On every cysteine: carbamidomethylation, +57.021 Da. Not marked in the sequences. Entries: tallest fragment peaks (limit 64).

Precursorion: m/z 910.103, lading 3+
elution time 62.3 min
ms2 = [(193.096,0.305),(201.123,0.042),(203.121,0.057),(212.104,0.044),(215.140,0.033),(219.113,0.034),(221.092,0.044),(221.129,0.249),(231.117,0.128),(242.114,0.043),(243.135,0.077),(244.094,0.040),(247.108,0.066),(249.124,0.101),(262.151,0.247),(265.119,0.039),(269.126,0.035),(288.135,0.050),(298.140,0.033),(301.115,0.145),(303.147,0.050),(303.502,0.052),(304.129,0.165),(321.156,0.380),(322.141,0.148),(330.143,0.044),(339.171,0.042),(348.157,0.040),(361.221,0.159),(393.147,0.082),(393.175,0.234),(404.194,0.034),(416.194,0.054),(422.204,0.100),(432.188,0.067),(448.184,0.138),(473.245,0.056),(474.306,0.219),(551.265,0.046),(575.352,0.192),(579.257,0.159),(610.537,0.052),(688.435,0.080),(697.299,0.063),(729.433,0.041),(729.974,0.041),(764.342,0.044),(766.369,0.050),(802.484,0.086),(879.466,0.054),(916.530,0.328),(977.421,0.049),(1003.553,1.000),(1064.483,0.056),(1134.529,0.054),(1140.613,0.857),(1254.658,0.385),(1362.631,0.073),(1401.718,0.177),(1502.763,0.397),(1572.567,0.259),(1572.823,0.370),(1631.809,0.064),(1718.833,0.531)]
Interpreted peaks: 262.151 y2, 361.221 y3, 474.306 y4, 575.352 y5, 688.435 y6, 802.484 y7, 916.530 y8, 1003.553 y9, 1140.613 y10, 1254.658 y11, 1401.718 y12, 1502.763 y13, 1631.809 y14, 1718.833 y15, 432.188 b5-H2O, 579.257 b6-H2O, 764.342 b8-H2O, 193.096 int GY-CO, 201.123 int IS, 215.140 int LT, 221.092 int GY, 221.129 int TF-CO, 244.094 int QD, 247.108 int YT-H2O, 249.124 int TF, 265.119 int YT, 301.115 int GQD, 304.129 int GYT-H2O, 322.141 int GYT, 393.175 int AGYT, 448.184 int FGQD
Proposed peptide: GAGYTFGQDISETFNHSNNLTLVSR
Probability: 0.99
Share of listed intensity explained: 72%; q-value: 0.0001; Protein match: Serine/threonine-protein phosphatase (C1LZY9); Order not fixed by the main ion series: G1-I10, S24-R25

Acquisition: Source organism: Schistosoma mansoni. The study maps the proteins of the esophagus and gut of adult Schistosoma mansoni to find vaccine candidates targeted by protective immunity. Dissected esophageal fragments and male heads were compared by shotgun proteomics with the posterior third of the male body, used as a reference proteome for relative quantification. Sample details: material: esophageal fragment; time: adult, 45 days after mouse infection. Digestion protease: trypsin.